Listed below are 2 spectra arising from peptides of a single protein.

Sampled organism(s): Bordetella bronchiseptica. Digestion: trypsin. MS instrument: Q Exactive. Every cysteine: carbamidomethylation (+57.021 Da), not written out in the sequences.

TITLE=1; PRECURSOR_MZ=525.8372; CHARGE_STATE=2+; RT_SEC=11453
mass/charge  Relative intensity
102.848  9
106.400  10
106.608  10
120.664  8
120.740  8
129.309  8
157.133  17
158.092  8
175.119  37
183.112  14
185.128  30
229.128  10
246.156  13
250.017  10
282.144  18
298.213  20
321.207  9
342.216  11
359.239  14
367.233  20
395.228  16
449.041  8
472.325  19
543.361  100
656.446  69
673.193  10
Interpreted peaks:
175.119 → y(1)
246.156 → y(2)
359.239 → y(3)
472.325 → y(4)
543.361 → y(5)
656.446 → y(6)
282.144 → b(3)
395.228 → b(4)
158.092 → y(1)-NH3
229.128 → y(2)-NH3
342.216 → y(3)-NH3
183.112 → a(2)
367.233 → a(4)
157.133 → int(AL-CO)
185.128 → int(AL)
298.213 → int(ALI)
Ranking:
#1 (-17.03)-QVALIALLAR (confidence 0.99)

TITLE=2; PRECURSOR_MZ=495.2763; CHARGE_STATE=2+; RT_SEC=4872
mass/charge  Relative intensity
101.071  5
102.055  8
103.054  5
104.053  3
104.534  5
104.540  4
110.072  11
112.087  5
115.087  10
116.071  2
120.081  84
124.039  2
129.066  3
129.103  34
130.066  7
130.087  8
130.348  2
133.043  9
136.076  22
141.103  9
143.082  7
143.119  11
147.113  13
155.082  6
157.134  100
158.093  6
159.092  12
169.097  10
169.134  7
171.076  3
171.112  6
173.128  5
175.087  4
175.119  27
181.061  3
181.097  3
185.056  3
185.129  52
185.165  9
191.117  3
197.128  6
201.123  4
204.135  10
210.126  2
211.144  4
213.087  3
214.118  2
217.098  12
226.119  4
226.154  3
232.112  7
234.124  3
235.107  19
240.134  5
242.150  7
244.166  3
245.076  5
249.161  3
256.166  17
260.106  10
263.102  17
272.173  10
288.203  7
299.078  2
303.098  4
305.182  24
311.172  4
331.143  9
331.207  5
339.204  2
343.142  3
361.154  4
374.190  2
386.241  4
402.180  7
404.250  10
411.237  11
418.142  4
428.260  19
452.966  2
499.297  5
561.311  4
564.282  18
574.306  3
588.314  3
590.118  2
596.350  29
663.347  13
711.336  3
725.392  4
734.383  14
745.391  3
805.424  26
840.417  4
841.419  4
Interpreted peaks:
147.113 → y(1)
204.135 → y(2)
305.182 → y(3)
404.250 → y(4)
564.282 → y(5)
663.347 → y(6)
734.383 → y(7)
805.424 → y(8)
185.129 → b(2)
256.166 → b(3)
129.103 → y(1)-H2O
130.087 → y(1)-NH3
386.241 → y(4)-H2O
157.134 → a(2)
242.150 → int(AAV)
331.143 → int(AVC)
343.142 → int(CVT-H2O)
361.154 → int(CVT)
402.180 → int(AAVC)
133.043 → C(cam) immonium
Ranking:
#1 ALAAVCVTGK (confidence 0.99)

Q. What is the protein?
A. DNA mismatch repair protein MutS (mutS, Q7WLT5).

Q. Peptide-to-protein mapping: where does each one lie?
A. ALAAVCVTGK (131-140), QVALIALLAR (638-647).

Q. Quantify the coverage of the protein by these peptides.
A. Of the 876 residues in the protein, the peptides cover 20, or 2%.